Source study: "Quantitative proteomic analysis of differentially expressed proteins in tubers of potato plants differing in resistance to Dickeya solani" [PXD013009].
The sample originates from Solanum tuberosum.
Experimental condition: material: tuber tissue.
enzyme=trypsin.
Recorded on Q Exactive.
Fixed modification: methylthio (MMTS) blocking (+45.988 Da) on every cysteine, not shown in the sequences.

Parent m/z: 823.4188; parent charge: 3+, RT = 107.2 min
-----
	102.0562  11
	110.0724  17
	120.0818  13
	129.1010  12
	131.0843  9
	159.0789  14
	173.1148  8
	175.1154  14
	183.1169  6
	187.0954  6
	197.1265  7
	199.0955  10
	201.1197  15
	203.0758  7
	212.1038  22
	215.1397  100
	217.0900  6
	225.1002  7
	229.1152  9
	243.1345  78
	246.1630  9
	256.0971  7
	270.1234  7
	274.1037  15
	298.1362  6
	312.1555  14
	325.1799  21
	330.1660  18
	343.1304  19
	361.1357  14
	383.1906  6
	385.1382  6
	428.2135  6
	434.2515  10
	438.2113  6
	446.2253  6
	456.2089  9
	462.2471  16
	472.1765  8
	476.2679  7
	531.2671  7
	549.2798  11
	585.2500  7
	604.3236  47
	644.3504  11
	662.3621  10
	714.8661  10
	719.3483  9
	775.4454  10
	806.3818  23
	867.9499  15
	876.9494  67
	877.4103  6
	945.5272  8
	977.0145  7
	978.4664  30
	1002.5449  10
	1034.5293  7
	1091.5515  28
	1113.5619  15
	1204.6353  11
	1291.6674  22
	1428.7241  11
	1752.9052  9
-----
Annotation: {"173.11": "y3^2+", "476.27": "y4", "604.32": "y6", "719.35": "y7", "806.38": "y8", "978.47": "y10", "1091.55": "y11", "1204.64": "y12", "1291.67": "y13", "1428.72": "y14", "714.87": "y14^2+", "1752.91": "y17", "876.95": "y17^2+", "977.01": "y19^2+", "1034.53": "y20^2+", "1113.56": "y22^2+", "243.13": "b2", "330.17": "b3", "867.95": "y17-H2O^2+", "312.16": "b3-H2O", "383.19": "b4-H2O", "585.25": "b6-H2O", "215.14": "a2", "212.10": "internal PN", "225.10": "internal HS", "274.10": "internal SAD", "361.14": "internal SADS", "462.25": "internal PNLH", "549.28": "internal PNLHS", "662.36": "internal PNLHSI", "102.06": "E immonium", "110.07": "H immonium"}
Leading candidate: IESADSIPNLHSILTASDGAMVAR
Confidence in the match: tentative
Could also be: IESADSIPNLHSIITASDGAMVAR - speculative
Mass alone cannot separate the I and L versions.
Measured neutral mass: 2467.235 Da